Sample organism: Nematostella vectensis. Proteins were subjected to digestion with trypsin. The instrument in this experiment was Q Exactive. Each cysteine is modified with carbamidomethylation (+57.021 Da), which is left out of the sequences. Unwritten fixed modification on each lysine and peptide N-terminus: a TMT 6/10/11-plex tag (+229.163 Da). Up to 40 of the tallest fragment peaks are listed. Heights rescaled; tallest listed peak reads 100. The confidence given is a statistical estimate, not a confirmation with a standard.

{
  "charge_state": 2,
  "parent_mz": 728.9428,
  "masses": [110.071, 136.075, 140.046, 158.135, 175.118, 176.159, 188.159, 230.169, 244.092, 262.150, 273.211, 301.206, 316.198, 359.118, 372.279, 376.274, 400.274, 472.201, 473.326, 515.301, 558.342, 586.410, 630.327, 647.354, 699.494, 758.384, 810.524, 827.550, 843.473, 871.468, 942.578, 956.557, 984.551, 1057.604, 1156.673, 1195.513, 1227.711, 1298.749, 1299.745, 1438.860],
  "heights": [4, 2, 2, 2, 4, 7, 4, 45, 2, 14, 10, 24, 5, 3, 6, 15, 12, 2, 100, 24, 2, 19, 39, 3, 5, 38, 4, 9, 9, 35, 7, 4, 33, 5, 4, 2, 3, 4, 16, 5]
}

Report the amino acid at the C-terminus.
Lysine (K)

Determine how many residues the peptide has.
9 amino acid residues.

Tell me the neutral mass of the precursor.
M = (m/z − 1.00728) × 2 = 1455.871 Da.

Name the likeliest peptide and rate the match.
AVDDQILPK 99%

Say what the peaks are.
376.274 y1, 473.326 y2, 586.410 y3, 699.494 y4, 827.550 y5, 942.578 y6, 1057.604 y7, 1156.673 y8, 301.206 b1, 400.274 b2, 515.301 b3, 630.327 b4, 758.384 b5, 871.468 b6, 984.551 b7, 810.524 y5-NH3, 273.211 a1, 372.279 a2, 843.473 a6, 956.557 a7, 244.092 int. DQ, 359.118 int. DDQ, 472.201 int. DDQI, 230.169 cleaved tag